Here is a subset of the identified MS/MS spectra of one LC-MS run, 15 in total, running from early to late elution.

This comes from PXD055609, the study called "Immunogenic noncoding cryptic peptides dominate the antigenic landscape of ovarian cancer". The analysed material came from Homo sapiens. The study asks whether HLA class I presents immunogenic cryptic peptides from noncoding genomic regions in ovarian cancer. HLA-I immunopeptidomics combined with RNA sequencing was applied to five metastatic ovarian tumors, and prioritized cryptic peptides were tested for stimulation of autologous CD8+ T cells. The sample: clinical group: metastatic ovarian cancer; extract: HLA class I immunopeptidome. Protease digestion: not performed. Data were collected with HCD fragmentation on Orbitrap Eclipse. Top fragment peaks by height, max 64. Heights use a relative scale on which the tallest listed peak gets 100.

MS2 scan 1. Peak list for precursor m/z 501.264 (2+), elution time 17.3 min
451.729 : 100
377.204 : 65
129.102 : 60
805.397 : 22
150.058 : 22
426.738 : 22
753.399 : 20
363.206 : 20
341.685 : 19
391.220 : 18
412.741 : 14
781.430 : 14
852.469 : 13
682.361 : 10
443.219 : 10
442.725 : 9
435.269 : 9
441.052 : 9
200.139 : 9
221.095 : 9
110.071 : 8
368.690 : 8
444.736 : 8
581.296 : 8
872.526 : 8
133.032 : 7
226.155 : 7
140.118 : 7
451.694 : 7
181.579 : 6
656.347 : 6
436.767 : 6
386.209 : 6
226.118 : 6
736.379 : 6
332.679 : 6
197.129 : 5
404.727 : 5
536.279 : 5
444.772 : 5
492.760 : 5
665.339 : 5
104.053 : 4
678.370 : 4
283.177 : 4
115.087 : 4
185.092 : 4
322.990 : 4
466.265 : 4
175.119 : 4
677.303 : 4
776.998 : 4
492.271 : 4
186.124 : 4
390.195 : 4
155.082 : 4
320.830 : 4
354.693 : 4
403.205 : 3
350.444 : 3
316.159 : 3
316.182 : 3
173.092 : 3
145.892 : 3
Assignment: VPKRANDAM
Estimated confidence: 0.98
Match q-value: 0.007; Stretches of unproven order: R4-D7
Labelled peaks: 451.729 y_8 2+, 805.397 y_7, 150.058 y_1, 426.738 b_8 2+, 391.220 b_7 2+, 781.430 b_7, 852.469 b_8, 682.361 int(PKRAND), 443.219 y_8-NH3 2+, 442.725 y_8-H2O 2+, 221.095 y_2, 197.129 b_2, 104.053 Imm-M, 677.303 y_6, 403.205 y_7 2+

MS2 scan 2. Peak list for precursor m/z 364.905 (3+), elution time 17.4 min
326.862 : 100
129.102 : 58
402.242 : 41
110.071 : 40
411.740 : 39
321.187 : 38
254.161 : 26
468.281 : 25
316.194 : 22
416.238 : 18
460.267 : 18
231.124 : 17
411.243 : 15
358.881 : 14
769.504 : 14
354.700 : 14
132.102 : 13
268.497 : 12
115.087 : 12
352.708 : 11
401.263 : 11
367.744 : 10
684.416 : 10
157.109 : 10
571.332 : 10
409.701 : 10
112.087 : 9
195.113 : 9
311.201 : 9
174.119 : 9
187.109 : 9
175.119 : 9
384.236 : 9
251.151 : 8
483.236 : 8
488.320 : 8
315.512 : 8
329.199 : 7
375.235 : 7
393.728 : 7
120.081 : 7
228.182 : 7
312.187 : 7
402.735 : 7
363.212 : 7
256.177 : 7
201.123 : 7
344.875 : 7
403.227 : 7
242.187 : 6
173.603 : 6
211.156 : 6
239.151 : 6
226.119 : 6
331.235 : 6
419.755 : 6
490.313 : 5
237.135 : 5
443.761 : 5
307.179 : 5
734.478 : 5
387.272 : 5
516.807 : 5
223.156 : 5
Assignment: RVQKHLKAL
Estimated confidence: 0.85
Alternative assignments: anything else (0.15)
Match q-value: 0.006; Stretches of unproven order: R1-V2, K4-L6, K7-A8
Labelled peaks: 110.071 Imm-H, 316.194 b_5-H2O 2+, 132.102 y_1, 112.087 Imm-R-NH3, 384.236 b_3, 120.081 b_2-NH3 2+, 228.182 a_2, 256.177 b_2, 239.151 b_2-NH3, 331.235 y_3

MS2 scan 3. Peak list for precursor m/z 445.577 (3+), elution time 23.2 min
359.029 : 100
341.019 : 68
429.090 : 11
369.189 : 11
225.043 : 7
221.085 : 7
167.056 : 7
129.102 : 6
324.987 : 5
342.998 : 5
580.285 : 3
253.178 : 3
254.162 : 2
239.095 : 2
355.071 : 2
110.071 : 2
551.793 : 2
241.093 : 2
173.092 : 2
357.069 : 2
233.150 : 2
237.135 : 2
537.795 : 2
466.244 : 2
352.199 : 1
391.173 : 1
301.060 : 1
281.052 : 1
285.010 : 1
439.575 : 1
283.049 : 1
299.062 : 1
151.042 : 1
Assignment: RPDPNTGKVHTL
Estimated confidence: 0.90
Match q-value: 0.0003; Stretches of unproven order: R1-P2, T6-H10, T11-L12
Labelled peaks: 369.189 b_3, 580.285 b_5, 254.162 b_2, 110.071 Imm-H, 551.793 b_10 2+, 233.150 y_2, 237.135 b_2-NH3, 466.244 b_4, 352.199 y_3-H2O, 439.575 precursor-H2O 3+

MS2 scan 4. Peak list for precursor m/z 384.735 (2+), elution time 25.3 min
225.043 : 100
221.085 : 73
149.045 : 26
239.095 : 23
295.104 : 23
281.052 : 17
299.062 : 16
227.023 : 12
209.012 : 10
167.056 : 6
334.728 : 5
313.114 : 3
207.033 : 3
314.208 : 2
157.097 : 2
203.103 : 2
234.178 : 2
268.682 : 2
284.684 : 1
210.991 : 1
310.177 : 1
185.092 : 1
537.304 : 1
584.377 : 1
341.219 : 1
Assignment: SPAAKPVV
Estimated confidence: 0.90
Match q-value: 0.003; Stretches of unproven order: A3-K5, P6-V8
Labelled peaks: 314.208 y_3, 157.097 a_2, 185.092 b_2, 584.377 y_6, 341.219 y_7 2+

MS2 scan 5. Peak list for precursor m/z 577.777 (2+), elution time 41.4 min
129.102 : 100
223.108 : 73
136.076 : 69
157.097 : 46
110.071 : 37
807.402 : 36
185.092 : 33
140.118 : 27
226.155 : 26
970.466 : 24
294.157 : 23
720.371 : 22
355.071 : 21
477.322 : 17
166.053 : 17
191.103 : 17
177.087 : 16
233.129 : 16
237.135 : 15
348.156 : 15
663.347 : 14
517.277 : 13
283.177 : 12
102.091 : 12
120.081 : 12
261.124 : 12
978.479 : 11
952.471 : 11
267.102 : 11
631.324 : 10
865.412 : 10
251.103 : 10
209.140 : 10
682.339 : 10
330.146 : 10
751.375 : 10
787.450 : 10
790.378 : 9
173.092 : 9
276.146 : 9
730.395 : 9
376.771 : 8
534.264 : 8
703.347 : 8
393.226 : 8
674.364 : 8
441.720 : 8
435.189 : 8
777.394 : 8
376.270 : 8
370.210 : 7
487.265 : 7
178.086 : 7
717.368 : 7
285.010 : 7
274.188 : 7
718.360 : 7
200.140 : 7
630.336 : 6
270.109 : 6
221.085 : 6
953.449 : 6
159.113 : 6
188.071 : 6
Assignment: SPYSGPKFNSA
Estimated confidence: 0.99
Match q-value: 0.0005; Stretches of unproven order: P6-N9, S10-A11
Labelled peaks: 136.076 Imm-Y, 157.097 a_2, 807.402 y_8, 185.092 b_2, 970.466 y_9, 720.371 y_7, 177.087 y_2, 348.156 b_3, 663.347 y_6, 283.177 int(GPK), 120.081 Imm-F, 978.479 b_9, 330.146 b_3-H2O, 790.378 y_8-NH3, 534.264 y_10 2+, 703.347 y_7-NH3, 435.189 b_4, 370.210 int(SGPK), 487.265 int(PKFN)

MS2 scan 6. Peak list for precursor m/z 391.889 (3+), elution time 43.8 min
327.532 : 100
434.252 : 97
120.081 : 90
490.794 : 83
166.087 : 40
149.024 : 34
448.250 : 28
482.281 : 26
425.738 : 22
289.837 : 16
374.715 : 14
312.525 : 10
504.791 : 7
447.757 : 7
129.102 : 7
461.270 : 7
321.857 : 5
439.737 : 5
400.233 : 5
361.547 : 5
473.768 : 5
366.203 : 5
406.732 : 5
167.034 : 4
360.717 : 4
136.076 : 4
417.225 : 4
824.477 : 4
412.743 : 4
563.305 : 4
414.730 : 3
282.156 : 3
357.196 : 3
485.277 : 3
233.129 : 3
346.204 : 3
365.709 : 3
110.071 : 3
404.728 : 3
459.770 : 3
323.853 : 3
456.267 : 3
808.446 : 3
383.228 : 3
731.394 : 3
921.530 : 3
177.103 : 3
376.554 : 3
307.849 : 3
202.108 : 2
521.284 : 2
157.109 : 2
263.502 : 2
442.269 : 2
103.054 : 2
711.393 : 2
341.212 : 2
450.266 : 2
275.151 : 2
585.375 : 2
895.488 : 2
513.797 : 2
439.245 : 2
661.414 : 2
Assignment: RYSRKGFLF
Estimated confidence: 0.99
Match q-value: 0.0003; Stretches of unproven order: R1-R4
Labelled peaks: 120.081 Imm-F, 166.087 y_1, 448.250 b_7 2+, 374.715 b_6 2+, 504.791 b_8 2+, 439.737 b_7-NH3 2+, 366.203 b_6-NH3 2+, 136.076 Imm-Y, 563.305 b_4, 282.156 b_4 2+, 346.204 b_5 2+, 365.709 b_6-H2O 2+, 731.394 b_6-NH3, 895.488 b_7, 439.245 b_7-H2O 2+

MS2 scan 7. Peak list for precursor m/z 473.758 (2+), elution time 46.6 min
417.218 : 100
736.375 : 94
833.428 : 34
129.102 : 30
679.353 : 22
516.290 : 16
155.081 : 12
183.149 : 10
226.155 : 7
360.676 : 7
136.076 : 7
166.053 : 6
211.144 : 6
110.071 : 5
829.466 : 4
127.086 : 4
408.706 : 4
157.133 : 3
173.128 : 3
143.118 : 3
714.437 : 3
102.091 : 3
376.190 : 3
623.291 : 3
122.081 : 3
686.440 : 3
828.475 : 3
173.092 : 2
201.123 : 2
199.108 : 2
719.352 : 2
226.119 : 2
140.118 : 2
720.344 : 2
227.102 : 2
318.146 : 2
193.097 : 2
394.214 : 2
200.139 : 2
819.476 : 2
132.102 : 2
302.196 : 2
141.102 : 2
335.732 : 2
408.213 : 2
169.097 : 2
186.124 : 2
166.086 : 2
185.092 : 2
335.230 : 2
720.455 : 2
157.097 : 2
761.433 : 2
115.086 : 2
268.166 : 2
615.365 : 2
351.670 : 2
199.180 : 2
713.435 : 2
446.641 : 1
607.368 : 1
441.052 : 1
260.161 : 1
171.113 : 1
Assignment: LPGYGRNGL
Estimated confidence: 0.99
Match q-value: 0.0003; Stretches of unproven order: G5-G8
Labelled peaks: 417.218 y_8 2+, 736.375 y_7, 833.428 y_8, 679.353 y_6, 516.290 y_5, 155.081 int(PG), 183.149 a_2, 136.076 Imm-Y, 211.144 b_2, 127.086 int(PG-CO), 408.706 y_8-NH3 2+, 719.352 y_7-NH3, 318.146 int(PGY), 132.102 y_1, 408.213 b_8 2+, 268.166 b_3, 171.113 y_2-H2O

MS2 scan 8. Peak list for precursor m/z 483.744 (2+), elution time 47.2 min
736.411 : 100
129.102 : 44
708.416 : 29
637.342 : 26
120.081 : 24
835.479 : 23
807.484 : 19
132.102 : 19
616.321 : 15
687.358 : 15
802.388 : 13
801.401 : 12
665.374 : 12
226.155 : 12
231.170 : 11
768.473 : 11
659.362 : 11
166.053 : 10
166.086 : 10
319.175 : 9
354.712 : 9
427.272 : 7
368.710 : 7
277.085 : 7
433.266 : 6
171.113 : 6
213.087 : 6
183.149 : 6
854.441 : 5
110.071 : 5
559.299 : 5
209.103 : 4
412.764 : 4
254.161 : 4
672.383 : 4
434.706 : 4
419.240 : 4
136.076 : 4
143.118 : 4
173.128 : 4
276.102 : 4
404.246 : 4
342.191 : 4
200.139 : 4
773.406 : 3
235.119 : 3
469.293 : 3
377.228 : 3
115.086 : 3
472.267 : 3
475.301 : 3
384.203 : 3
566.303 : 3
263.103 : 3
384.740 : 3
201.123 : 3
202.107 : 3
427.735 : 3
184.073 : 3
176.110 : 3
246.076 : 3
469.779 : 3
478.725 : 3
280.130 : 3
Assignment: RPFASGANF
Estimated confidence: 0.99
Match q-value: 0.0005; Stretches of unproven order: R1-P2, F3-A4
Labelled peaks: 120.081 Imm-F, 616.321 b_6, 687.358 b_7, 801.401 b_8, 659.362 a_7, 166.086 y_1, 559.299 b_5, 254.161 b_2, 773.406 a_8, 472.267 b_4, 384.203 b_3-NH3, 263.103 y_2-NH3, 280.130 y_2

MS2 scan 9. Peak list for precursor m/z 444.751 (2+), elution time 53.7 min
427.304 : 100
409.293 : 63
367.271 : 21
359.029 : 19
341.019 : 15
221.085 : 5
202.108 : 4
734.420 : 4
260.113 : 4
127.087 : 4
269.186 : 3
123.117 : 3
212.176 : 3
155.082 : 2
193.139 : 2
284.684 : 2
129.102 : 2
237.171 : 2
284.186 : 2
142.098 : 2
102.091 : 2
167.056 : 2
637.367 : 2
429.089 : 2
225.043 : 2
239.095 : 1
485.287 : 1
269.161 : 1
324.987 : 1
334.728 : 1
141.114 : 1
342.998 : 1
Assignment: GPPPTGLHL
Estimated confidence: 0.90
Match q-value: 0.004; Stretches of unproven order: G1-P2, P4-L7, H8-L9
Labelled peaks: 734.420 y_7, 127.087 a_2, 155.082 b_2, 637.367 y_6, 269.161 y_2

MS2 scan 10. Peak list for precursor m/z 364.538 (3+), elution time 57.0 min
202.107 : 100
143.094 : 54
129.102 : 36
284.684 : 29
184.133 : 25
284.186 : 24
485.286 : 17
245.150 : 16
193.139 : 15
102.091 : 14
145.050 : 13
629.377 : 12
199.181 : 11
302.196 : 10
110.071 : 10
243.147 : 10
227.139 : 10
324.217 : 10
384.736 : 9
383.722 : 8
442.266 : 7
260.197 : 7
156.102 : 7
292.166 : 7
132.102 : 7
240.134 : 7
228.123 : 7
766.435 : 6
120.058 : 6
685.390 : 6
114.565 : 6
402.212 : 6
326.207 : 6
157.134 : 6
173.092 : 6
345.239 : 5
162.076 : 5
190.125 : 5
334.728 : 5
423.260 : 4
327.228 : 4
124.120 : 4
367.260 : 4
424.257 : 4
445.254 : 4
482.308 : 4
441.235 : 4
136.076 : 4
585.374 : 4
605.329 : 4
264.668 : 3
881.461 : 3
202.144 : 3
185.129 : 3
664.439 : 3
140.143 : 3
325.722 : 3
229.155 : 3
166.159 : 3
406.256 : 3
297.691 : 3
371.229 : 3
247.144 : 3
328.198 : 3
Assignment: IPDHFRPPL
Estimated confidence: 0.90
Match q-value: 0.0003; Stretches of unproven order: I1-P2
Labelled peaks: 629.377 y_5, 110.071 Imm-H, 383.722 y_6 2+, 132.102 y_1, 766.435 y_6, 326.207 y_3, 482.308 y_4, 441.235 y_7 2+, 881.461 y_7, 229.155 y_2

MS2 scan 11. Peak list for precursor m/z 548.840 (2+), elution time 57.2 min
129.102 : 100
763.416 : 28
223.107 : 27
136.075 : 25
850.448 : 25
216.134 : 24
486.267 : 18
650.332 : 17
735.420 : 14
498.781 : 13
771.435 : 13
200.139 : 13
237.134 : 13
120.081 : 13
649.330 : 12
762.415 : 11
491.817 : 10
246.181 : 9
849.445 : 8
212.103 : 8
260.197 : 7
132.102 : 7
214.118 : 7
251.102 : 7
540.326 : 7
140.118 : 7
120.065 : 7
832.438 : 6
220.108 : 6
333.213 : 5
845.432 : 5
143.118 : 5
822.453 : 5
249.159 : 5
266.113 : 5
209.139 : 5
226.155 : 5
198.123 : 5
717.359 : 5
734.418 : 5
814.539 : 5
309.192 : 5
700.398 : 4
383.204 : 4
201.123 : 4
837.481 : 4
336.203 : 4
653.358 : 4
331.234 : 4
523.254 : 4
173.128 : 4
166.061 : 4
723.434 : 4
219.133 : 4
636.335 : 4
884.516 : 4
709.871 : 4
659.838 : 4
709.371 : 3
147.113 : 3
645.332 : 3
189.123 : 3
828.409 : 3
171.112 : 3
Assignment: NPAKELIAKL
Estimated confidence: 0.90
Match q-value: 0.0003; Stretches of unproven order: K4-L6
Labelled peaks: 491.817 y_9 2+, 212.103 b_2, 260.197 y_2, 132.102 y_1, 540.326 precursor-NH3 2+, 266.113 b_3-NH3, 814.539 y_7, 837.481 b_8, 653.358 b_6, 331.234 y_3, 523.254 b_5-NH3, 636.335 b_6-NH3
Likely interfering peptide: RLTDYISKV, charge 2, m/z 547.81; its peaks: 246.181 y_2, 333.213 y_3, 486.267 b_4, 649.330 b_5, 762.415 b_6, 849.445 b_7

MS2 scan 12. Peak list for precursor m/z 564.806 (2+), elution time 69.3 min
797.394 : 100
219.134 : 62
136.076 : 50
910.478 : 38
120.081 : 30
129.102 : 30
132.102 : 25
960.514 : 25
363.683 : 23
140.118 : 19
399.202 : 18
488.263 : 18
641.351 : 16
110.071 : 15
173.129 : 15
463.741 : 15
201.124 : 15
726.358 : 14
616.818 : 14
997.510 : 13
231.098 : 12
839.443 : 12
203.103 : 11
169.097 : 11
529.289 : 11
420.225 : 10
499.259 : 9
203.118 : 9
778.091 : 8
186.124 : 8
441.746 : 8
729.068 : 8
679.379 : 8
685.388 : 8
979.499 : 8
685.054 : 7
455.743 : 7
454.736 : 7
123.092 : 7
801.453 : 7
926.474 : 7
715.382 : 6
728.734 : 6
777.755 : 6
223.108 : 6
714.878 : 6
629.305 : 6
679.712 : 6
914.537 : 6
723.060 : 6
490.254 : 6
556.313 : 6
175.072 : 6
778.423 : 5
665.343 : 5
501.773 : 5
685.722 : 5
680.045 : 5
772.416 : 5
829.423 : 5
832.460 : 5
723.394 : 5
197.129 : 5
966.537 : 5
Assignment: APYRPPDISL
Estimated confidence: 0.99
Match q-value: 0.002; Stretches of unproven order: Y3-R4, P5-D7
Labelled peaks: 797.394 b_7, 219.134 y_2, 136.076 Imm-Y, 910.478 b_8, 132.102 y_1, 960.514 y_8, 399.202 b_7 2+, 488.263 b_4, 641.351 y_6, 201.124 y_2-H2O, 726.358 int(PYRPPD), 997.510 b_9, 169.097 b_2, 529.289 y_9 2+, 499.259 b_9 2+, 979.499 b_9-H2O, 455.743 b_8 2+, 490.254 b_9-H2O 2+, 665.343 b_6-NH3

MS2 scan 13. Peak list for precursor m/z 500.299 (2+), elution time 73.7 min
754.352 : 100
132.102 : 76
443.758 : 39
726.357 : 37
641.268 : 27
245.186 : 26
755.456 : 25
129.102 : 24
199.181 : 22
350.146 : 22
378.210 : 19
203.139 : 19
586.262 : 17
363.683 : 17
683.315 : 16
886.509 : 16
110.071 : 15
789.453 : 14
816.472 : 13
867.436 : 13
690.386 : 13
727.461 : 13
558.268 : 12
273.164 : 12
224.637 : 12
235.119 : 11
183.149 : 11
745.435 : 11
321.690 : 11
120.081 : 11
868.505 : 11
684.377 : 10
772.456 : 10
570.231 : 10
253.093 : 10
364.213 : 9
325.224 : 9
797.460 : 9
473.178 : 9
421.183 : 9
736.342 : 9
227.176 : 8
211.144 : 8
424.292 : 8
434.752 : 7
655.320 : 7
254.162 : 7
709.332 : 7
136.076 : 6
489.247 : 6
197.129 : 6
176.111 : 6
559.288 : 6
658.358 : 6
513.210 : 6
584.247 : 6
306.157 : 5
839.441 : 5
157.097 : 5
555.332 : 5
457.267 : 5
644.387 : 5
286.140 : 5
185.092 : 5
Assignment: LPVKVMEAL
Estimated confidence: 0.95
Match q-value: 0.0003; Stretches of unproven order: K4-E7
Labelled peaks: 132.102 y_1, 443.758 y_8 2+, 203.139 y_2, 886.509 y_8, 789.453 y_7, 690.386 y_6, 183.149 a_2, 868.505 b_8, 684.377 int(PVKVME), 325.224 int(PVK), 797.460 b_7, 211.144 b_2, 424.292 int(PVKV), 434.752 b_8 2+, 555.332 int(PVKVM)

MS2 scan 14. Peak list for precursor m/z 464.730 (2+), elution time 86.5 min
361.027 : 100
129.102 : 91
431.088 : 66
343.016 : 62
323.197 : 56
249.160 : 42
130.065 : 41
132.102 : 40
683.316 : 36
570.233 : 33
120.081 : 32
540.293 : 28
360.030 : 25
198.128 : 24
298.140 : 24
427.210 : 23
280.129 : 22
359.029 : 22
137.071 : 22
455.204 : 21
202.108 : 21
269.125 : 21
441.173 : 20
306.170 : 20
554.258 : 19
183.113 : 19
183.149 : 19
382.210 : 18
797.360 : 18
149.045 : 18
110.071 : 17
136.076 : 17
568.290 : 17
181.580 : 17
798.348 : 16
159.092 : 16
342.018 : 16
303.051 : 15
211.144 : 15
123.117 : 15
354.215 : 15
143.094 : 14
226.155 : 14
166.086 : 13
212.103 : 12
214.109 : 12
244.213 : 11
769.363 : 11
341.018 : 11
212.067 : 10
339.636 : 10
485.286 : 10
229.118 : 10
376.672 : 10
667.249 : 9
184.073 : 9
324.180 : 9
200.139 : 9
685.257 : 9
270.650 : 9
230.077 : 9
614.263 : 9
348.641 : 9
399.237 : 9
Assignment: LPGGGWDNL
Estimated confidence: 0.90
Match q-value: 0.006; Stretches of unproven order: L1-P2
Labelled peaks: 132.102 y_1, 683.316 b_7, 540.293 a_6, 183.149 a_2, 382.210 b_5, 797.360 b_8, 568.290 b_6, 798.348 y_8-NH3, 159.092 Imm-W, 211.144 b_2, 354.215 a_5, 769.363 a_8, 229.118 y_2-NH3

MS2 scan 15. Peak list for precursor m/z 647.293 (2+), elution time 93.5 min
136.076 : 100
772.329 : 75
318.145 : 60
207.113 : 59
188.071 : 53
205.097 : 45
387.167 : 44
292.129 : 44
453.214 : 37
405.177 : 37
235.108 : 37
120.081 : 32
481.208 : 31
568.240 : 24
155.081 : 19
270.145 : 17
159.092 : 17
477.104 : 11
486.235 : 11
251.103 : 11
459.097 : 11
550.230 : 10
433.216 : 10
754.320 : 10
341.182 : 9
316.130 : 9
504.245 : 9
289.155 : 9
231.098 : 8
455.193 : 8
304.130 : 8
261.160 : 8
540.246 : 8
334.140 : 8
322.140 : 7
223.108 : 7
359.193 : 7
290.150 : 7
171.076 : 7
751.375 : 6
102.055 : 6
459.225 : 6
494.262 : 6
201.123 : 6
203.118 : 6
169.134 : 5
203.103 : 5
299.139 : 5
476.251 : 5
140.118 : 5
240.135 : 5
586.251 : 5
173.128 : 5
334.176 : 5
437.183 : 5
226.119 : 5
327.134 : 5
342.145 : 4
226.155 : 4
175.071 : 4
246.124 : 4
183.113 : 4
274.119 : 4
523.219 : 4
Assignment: AYSTVPGYYSW
Estimated confidence: 0.99
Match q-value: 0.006; Stretches of unproven order: A1-Y2, T4-V5, P6-Y8
Labelled peaks: 136.076 Imm-Y, 772.329 y_6, 318.145 int(PGY), 207.113 a_2, 205.097 y_1, 292.129 y_2, 405.177 b_4-H2O, 235.108 b_2, 481.208 int(PGYY), 568.240 int(PGYYS), 155.081 int(PG), 159.092 Imm-W, 251.103 int(YS), 754.320 y_6-H2O, 504.245 b_5-H2O, 455.193 y_3, 304.130 b_3-H2O, 322.140 b_3, 223.108 int(YS-CO), 201.123 int(TV), 299.139 int(YY-CO), 173.128 int(TV-CO), 437.183 y_3-H2O, 327.134 int(YY), 183.113 int(TV-H2O), 274.119 y_2-H2O